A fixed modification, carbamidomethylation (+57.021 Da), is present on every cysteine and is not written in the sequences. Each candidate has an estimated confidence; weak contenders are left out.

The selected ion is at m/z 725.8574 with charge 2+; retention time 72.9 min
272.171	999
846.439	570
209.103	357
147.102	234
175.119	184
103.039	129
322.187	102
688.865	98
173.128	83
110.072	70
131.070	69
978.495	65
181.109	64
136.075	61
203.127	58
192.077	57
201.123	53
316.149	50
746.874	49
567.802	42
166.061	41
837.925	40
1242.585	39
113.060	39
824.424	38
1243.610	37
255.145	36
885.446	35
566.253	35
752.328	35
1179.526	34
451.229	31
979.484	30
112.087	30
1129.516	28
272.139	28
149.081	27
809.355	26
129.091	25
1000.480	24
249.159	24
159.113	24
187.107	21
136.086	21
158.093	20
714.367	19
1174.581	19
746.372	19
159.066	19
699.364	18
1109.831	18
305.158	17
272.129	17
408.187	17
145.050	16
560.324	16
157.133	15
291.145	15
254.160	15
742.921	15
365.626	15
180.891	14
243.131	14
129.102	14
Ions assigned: 110.072 [immonium H]; 112.087 [immonium R-NH3]; 158.093 [y1-NH3]; 175.119 [y1]; 181.109 [a2]; 209.103 [b2]; 243.131 [internal-LE]; 254.160 [y2-H2O]; 255.145 [y2-NH3]; 272.171 [y2]; 322.187 [b3]; 451.229 [b4]; 566.253 [b5]; 752.328 [b6]; 809.355 [b7]; 885.446 [y8]; 1000.480 [y9]; 1129.516 [y10]; 1179.526 [b11]
Best hit: AHLEDWGLAADPR 99%
Chemical formula: C64H95N19O20 | Monoisotopic mass: 1449.7001 Da | Error: +0.1 ppm | Share of listed intensity explained: 48% | Bonds covered: 8 of 12 | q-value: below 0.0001 | Species: Chlamydomonas reinhardtii | Measured neutral mass: 1449.700 Da | Residues the ladder does not order: A1-H2, L8-D11

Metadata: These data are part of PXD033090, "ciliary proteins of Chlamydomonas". The sample comes from Chlamydomonas reinhardtii. The study asks how different transition zone proteins control the protein composition of cilia in Chlamydomonas reinhardtii. Cilia were isolated from wild type and three transition zone mutants (tctn1, cep290, nphp4) and profiled by label-free proteomics. Conditions of this sample: strain: 21gr (CC-1690, mt+); genotype: wild type; material: cilia. Digestion was done with trypsin. Instrument used: Q Exactive HF. Fragmentation used: HCD.